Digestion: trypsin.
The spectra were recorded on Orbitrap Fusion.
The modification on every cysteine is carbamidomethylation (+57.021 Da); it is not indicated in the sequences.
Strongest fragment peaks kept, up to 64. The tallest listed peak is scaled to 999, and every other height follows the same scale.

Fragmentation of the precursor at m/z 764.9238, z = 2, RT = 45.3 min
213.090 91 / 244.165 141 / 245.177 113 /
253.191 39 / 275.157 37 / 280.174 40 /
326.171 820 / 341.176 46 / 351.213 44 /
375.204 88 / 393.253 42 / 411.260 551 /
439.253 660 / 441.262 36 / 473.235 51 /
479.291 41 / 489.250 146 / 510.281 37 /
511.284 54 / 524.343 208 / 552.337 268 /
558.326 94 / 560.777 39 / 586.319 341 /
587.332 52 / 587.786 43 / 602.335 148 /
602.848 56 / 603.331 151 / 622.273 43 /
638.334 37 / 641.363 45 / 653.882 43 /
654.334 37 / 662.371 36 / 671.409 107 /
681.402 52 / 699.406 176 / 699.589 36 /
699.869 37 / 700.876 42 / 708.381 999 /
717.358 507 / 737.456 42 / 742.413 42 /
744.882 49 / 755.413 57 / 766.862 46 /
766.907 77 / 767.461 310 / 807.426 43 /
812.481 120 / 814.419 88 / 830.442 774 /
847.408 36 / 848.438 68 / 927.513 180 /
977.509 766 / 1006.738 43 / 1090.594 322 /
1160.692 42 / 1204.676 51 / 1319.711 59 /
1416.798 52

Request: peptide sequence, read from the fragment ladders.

The precursor m/z of 764.9238 at charge 2+ translates to a neutral mass of 1527.833 Da.

With water plus a proton (19.018) as the starting point, the y ladder from the C-terminus reads:
y2 244.165: +225.147 = tentatively K + P, order unknown
y3 375.204: +131.039 = M
y4 489.250: +114.046 = N
y5 602.335: +113.085 = L/I
y6 717.358: +115.023 = D
y7 830.442: +113.084 = L/I
y8 977.509: +147.067 = F
y9 1090.594: +113.085 = L/I
Subtract the last y ion from the whole peptide (MH+): 438.25 = residues not identified by this step

b ions read from the N-terminal end; the starting point is a proton (1.007):
b? 326.171: +325.164 = residues not identified by this step
b? 439.253: +113.082 = L/I
b? 552.337: +113.084 = L/I
b? 699.406: +147.069 = F
b? 927.513: +228.107 = tentatively D + L/I, or E + V, or M + P, order unknown

Putting the steps together: {325.164}LLFLDLNM{225.147}. This is not a full sequence. L stands for leucine or isoleucine, which have the same mass.

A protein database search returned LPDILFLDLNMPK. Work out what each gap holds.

325.164 = LPD (calculated 325.164)
225.147 = PK (calculated 225.148)
Calculated mass 1527.837 Da; observed 1527.833 Da.

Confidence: almost certain
Ion assignments:
- 244.165: y2
- 326.171: b3
- 375.204: y3
- 411.260: a4
- 439.253: b4
- 489.250: y4
- 524.343: a5
- 552.337: b5
- 586.319: int. PDILF
- 602.335: y5
- 671.409: a6
- 681.402: b6-H2O
- 699.406: b6
- 699.869: y12-NH3++
- 708.381: y12++
- 717.358: y6
- 830.442: y7
- 927.513: b8
- 977.509: y8
- 1090.594: y9